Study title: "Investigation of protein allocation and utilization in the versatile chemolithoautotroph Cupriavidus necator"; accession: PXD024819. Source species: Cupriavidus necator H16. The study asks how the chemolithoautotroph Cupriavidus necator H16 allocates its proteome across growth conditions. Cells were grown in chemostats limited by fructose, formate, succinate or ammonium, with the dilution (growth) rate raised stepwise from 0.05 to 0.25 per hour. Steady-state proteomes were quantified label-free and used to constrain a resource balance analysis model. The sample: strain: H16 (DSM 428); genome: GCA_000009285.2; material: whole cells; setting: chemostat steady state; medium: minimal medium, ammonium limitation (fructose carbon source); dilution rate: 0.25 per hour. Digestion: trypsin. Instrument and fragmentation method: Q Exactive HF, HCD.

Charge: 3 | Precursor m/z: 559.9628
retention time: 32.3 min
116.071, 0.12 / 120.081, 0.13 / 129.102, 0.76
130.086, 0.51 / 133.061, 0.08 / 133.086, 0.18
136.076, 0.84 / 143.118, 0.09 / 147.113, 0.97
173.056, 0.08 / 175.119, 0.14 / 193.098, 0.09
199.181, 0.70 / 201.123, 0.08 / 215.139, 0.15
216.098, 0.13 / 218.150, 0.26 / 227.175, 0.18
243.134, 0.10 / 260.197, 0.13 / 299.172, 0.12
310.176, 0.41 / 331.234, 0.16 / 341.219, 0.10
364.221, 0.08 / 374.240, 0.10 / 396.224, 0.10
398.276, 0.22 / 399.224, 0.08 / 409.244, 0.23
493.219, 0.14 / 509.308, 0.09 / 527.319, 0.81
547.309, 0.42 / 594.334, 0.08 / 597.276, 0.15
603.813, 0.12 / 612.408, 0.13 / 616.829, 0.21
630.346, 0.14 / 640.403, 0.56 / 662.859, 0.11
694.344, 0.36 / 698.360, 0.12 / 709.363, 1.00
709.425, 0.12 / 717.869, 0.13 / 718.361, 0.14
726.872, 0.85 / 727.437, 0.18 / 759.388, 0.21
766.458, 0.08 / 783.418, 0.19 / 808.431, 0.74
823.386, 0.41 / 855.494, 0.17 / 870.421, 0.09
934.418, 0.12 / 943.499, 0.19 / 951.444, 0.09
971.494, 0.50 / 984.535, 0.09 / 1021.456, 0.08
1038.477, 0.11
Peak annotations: 147.113 is y1+ +K; 218.150 is y2+ +A; 331.234 is y3+ +L; 547.309 is y5+ +SE; 694.344 is y6+ +M[+15.9949]; 823.386 is y7+ +E; 951.444 is y8+ +Q; 1038.477 is y9+ +S; 398.276 is b4+; 527.319 is b5+ +E; 640.403 is b6+ +I; 727.437 is b7+ +S; 364.221 is b7++; 855.494 is b8+ +Q; 984.535 is b9+ +E; 129.102 is y1-H2O+; 130.086 is y1-NH3+; 201.123 is y2-NH3+; 630.346 is y6-CH4SO+; 759.388 is y7-CH4SO+; 934.418 is y8-NH3+; 1021.456 is y9-NH3+; 509.308 is b5-H2O+; 709.425 is b7-H2O+; 612.408 is a6+; 399.224 is int GVLE
Candidate peptides: {"KGVLEISQEM[+15.9949]SELAK": "secure, 99%"}
Modifications: oxidation on M10; Formula: C71H124N18O26S; Precursor mass error: +0.6 ppm; Explained intensity: 44%; Cleavages seen: 10 of 14; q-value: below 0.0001; Order not fixed by the main ion series: K1-L4, S11-E12